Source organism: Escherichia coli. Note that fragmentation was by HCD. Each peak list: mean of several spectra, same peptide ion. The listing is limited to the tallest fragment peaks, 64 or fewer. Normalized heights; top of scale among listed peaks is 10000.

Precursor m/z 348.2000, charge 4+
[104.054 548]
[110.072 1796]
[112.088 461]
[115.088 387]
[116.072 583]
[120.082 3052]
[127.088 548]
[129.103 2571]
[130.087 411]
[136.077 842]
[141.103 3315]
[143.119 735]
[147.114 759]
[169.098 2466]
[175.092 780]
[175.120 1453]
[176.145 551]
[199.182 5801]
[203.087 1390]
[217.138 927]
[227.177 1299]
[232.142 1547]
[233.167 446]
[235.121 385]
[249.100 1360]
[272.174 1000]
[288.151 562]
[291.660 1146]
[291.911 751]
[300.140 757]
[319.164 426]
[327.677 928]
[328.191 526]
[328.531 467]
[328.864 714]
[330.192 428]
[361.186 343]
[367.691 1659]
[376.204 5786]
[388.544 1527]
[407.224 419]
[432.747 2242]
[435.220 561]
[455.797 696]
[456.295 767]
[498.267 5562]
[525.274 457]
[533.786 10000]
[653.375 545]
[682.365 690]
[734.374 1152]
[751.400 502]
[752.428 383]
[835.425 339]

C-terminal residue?
Arginine (R).

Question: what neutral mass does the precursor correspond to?
Using (m/z − 1.00728) × 4, the mass is 1388.771 Da.

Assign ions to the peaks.
y1+ (175.120) | y2+ (232.142) | y3+ (361.186) | y5++ (327.677) | y6+ (751.400) | y6++ (376.204) | y7++ (432.747) | y8++ (498.267) | y9++ (533.786) | y10+++ (388.544) | y10++++ (291.660) | b2+ (227.177) | y5-NH3++ (319.164) | y6-NH3+ (734.374) | y6-NH3++ (367.691) | y9-NH3++ (525.274) | a2+ (199.182) | int. PA-CO (141.103) | int. PA (169.098) | int. AM-CO (175.092) | int. AM (203.087) | int. PH (235.121) | int. PAM (300.140) | imm M (104.054) | imm H (110.072) | imm R-NH3 (112.088) | y10++++ 13C (291.911)

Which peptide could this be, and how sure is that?
* LLPAMLPHREGR | confident